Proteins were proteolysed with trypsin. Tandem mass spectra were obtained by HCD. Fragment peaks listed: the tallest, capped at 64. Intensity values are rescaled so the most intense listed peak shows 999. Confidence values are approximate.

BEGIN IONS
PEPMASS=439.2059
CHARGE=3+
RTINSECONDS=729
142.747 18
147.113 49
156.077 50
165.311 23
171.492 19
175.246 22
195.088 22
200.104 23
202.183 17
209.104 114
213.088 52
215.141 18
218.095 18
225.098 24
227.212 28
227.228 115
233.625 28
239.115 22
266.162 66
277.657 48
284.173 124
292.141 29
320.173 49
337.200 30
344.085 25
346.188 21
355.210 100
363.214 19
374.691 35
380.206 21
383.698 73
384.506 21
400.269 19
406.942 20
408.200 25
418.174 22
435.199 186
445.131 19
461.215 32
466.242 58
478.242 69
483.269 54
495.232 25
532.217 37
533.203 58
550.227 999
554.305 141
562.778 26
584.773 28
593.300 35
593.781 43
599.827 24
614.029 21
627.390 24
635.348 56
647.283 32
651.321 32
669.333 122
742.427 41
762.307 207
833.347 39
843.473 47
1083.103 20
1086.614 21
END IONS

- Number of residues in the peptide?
  The peptide is 11 residues long.

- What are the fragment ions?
  147.113	y1 +K
284.173	y2 +H
355.210	y3 +A
483.269	y4 +Q
554.305	y5 +A
277.657	y5++
669.333	y6 +D
383.698	y7++ +P
320.173	b2 +RY
435.199	b3 +D
550.227	b4 +D
647.283	b5 +P
762.307	b6 +D
833.347	b7 +A
266.162	y2-H2O
337.200	y3-H2O
466.242	y4-NH3
233.625	y4-NH3++
651.321	y6-H2O
374.691	y7-H2O++
418.174	b3-NH3
532.217	b4-H2O
533.203	b4-NH3
200.104	internal AQ
209.104	internal AH
213.088	internal DP
408.200	internal AQAH

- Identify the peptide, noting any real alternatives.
  RYDDPDAQAHK (prob. 0.99)